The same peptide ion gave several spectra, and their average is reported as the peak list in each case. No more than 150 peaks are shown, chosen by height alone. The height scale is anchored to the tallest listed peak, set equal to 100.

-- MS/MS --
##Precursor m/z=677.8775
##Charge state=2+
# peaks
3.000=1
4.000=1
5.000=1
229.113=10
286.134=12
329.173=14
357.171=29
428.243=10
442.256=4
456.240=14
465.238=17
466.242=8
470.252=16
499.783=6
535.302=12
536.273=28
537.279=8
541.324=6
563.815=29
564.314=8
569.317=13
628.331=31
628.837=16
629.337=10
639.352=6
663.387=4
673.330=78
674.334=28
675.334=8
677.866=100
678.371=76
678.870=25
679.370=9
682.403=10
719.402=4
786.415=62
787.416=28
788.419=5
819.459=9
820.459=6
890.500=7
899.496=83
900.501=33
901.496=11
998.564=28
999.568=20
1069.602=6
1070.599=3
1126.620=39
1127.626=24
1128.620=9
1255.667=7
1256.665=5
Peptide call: VEGAVLLHAGFGGK
How sure: 99%
Competing matches: none found
Molecular formula: C62H99N17O17
Monoisotopic mass: 1353.7405 Da
Matched intensity: 97%
Marked peaks: 465.238 [y5], 536.273 [y6], 673.330 [y7], 786.415 [y8], 899.496 [y9], 998.564 [y10], 499.783 [y10²⁺], 1069.602 [y11], 535.302 [y11²⁺], 1126.620 [y12], 563.815 [y12²⁺], 1255.667 [y13], 628.331 [y13²⁺], 229.113 [b2], 286.134 [b3], 357.171 [b4], 456.240 [b5], 569.317 [b6], 682.403 [b7], 819.459 [b8], 890.500 [b9], 329.173 [a4], 428.243 [a5], 541.324 [a6], 677.866 [parent²⁺], 466.242 [y5 13C], 537.279 [y6 13C], 564.314 [y12²⁺ 13C], 628.837 [y13²⁺ 13C], 629.337 [y13²⁺ 13C2], 674.334 [y7 13C], 675.334 [y7 13C2], 678.371 [parent²⁺ 13C], 678.870 [parent²⁺ 13C2], 679.370 [parent²⁺ 13C3], 787.416 [y8 13C], 788.419 [y8 13C2], 820.459 [b8 13C], 900.501 [y9 13C], 901.496 [y9 13C2], 999.568 [y10 13C], 1070.599 [y11 13C], 1127.626 [y12 13C], 1128.620 [y12 13C2], 1256.665 [y13 13C]

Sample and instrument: The sample was sourced from Zea mays. Fragmentation by CID.